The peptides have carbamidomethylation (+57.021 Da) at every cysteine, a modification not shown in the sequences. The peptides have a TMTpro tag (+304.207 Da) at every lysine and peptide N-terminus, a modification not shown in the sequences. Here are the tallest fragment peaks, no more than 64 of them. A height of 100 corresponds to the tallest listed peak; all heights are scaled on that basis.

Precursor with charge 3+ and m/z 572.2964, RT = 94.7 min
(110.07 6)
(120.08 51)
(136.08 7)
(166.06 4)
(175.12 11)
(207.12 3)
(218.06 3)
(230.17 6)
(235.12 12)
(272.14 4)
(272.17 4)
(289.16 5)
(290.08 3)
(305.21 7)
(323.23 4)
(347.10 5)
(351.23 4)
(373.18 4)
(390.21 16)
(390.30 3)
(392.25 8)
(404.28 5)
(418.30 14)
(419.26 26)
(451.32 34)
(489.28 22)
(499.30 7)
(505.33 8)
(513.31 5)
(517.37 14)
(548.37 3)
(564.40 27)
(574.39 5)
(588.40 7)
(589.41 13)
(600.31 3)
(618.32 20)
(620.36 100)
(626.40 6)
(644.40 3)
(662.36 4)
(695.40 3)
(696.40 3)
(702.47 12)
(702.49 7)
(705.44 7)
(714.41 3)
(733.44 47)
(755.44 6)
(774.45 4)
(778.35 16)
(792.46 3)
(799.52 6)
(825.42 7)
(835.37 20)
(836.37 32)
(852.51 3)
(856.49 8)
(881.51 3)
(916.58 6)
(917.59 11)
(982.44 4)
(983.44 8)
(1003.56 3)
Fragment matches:
120.08: immonium F
175.12: y(1)
218.06: internal-GC
272.14: y(2)-NH3
289.16: y(2)
290.08: internal-CE
305.21: intact tag
347.10: internal-GCE
373.18: y(3)-NH3
390.21: y(3)
392.25: b(1)
489.28: y(4)
505.33: b(2)
600.31: y(5)-H2O
618.32: y(5)
620.36: b(3)
705.44: a(4)
733.44: b(4)
778.35: y(6)
835.37: y(7)
982.44: y(8)
Call: SLDLFGCEVTNR - 99%
Modified residues: only the fixed ones; Calculated mass: 1713.8681 Da; Matched intensity: 51%; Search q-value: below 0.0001; Residues whose order the peaks leave open: none
Further peaks fit a co-eluting peptide: NPPTFTELQLPR/3 at m/z 572.99, with y(2) 272.17, y(4) 513.31, y(5) 626.40, b(4) 714.41, y(6) 755.44, y(7) 856.49, y(8) 1003.56

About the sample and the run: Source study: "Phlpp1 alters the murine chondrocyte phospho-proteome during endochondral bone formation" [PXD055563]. Sample origin: Mus musculus. Conditions of this sample: material: chondrocytes; extract: total protein (unenriched); fraction: 06. Digested with trypsin. The instrument was Orbitrap Fusion Lumos.